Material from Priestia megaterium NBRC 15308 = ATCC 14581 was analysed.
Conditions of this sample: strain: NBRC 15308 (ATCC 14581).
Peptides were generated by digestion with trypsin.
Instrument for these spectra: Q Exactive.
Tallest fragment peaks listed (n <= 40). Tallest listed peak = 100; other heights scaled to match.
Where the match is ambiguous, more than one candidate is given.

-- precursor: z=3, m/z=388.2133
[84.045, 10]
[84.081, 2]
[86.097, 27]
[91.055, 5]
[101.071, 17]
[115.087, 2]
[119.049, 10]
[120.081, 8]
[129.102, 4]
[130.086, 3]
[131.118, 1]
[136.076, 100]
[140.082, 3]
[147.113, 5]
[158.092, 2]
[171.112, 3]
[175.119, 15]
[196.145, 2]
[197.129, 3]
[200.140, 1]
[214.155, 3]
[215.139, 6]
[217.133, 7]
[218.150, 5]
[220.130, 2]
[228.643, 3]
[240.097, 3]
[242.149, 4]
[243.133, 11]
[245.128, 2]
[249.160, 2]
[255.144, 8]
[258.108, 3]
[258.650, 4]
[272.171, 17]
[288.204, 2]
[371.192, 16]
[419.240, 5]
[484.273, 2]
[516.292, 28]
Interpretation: LEQIYPFPR - 99%
Molecular formula: C56H83N13O14
Monoisotopic mass: 1161.6182 Da
Error: -0.1 ppm
Matched intensity: 83%
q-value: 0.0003
Protein: 2-oxoglutarate dehydrogenase E1 component (sucA, A0A0B6AC52)
Species: Priestia megaterium
Residues whose order the peaks leave open: L1-E2
Assigned peaks: E-H2O immonium at 84.05, L/I immonium at 86.10, Q immonium at 101.07, F immonium at 120.08, Y immonium at 136.08, y1-NH3 at 158.09, y1 at 175.12, int QI-CO at 214.16, a2 at 215.14, int PF-CO at 217.13, int EQ-H2O at 240.10, int QI at 242.15, b2 at 243.13, int PF at 245.13, y2-NH3 at 255.14, int EQ at 258.11, y4++ at 258.65, y2 at 272.17, b3 at 371.19, y3 at 419.24, b4 at 484.27, y4 at 516.29